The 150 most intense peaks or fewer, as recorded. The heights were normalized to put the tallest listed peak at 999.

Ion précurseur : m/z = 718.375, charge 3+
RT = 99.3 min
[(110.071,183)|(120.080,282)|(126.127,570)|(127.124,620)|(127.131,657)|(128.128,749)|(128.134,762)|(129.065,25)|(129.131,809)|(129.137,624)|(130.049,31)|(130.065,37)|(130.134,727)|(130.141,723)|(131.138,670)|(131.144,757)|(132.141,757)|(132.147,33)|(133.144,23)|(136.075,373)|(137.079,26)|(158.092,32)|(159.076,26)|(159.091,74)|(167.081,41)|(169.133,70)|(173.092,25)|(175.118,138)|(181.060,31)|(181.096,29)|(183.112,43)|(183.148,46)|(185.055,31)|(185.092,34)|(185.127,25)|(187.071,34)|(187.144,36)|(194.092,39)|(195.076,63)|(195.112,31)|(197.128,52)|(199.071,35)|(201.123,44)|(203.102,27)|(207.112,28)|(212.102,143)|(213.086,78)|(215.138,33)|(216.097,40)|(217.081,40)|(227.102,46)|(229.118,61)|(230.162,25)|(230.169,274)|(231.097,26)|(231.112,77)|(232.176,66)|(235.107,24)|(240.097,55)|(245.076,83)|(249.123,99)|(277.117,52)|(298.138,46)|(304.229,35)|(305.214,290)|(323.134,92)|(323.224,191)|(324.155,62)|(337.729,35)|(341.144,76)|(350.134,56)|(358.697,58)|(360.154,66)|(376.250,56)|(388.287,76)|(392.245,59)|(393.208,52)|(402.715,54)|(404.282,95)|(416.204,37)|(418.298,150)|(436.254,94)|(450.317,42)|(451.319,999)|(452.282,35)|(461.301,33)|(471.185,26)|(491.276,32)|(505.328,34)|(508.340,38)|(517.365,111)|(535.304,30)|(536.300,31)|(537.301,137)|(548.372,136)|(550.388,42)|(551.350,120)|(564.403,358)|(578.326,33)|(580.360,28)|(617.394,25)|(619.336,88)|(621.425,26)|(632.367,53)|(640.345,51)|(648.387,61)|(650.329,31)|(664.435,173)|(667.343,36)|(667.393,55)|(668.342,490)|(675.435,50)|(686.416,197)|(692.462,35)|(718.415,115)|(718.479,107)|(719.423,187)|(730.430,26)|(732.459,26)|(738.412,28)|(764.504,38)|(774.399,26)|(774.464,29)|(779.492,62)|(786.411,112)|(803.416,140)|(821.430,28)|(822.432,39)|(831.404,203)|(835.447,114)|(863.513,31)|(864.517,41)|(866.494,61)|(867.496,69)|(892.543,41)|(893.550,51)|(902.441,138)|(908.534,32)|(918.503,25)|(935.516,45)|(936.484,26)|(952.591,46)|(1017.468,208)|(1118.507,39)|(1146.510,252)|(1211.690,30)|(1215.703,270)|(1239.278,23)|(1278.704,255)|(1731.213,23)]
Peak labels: y1+ +K[+304.2071] = 451.319 | y2+ +L = 564.403 | y3+ +Q = 692.462 | y4+ +S = 779.492 | y5+ +E = 908.534 | b1+ +[+304.2071]-M = 436.254 | b2+ +T = 537.301 | b3+ +M = 668.342 | b4+ +Y = 831.404 | b5+ +A = 902.441 | b6+ +D = 1017.468 | b7+ +E = 1146.510 | y3-NH3+ = 675.435 | b3-H2O+ = 650.329 | a3+ = 640.345 | internal YAD = 350.134 | Imm-Y = 136.075 | tag ion = 305.214 | reporter ion = 126.127 | reporter ion = 127.124 | reporter ion = 127.131 | reporter ion = 128.128 | reporter ion = 128.134 | reporter ion = 129.131 | reporter ion = 129.137 | reporter ion = 130.134 | reporter ion = 130.141 | reporter ion = 131.138 | reporter ion = 131.144 | reporter ion = 132.141 | reporter ion = 132.147 | reporter ion = 133.144 | Imm-Y isotope = 137.079
Best match: [+304.2071]-MTMYADEVESQLK[+304.2071] [99%]
Formula: C81[13C]14H155N17[15N]4O30S2
Calculated mass: 2152.1041 Da
Explained intensity: 62%
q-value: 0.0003
Protein match: Nuclear cap-binding protein subunit 3 (Ncbp3, Q8BZR9)
Location: 417-429
Observed mass: 2152.103 Da

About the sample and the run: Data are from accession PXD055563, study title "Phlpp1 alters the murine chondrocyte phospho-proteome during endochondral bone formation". The analysed material came from Mus musculus. Experimental condition: material: chondrocytes; extract: total protein (unenriched); fraction: 02. The proteins underwent trypsin digestion. The experiment used Orbitrap Fusion Lumos as its mass spectrometer.